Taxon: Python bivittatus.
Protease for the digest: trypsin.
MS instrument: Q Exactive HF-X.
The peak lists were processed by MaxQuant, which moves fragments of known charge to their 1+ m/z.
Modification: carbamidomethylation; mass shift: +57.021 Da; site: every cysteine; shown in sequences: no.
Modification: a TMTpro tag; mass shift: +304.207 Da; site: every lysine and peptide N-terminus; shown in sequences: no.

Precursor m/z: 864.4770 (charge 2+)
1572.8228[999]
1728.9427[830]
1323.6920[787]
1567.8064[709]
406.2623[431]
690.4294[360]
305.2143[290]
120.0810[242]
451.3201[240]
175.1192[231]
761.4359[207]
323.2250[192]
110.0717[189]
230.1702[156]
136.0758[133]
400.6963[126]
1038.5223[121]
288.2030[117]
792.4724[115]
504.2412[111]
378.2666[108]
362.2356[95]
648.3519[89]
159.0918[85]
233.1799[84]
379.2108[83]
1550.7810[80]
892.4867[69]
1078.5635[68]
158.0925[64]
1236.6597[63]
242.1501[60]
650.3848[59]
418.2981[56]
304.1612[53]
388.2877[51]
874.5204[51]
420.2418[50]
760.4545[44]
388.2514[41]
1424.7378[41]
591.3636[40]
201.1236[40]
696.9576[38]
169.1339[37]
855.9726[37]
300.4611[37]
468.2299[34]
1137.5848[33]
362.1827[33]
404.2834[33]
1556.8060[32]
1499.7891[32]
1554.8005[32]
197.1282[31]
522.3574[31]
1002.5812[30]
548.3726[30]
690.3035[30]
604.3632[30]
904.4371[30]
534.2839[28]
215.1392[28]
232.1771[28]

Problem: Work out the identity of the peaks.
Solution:
175.1192  y1
379.2108  y3
591.3636  y5
690.4294  y6
892.4867  y8
1078.5635  y9
406.2623  b1
650.3848  b3
1038.5223  b6
1137.5848  b7
1236.6597  b8
158.0925  y1-NH3
362.1827  y3-NH3
378.2666  a1
855.9726  precursor-NH3(2+)
120.0810  imm(F)
159.0918  imm(W)
305.2143  cleaved tag

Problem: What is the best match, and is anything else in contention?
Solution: TPFWSDVVLGFR
How sure: confident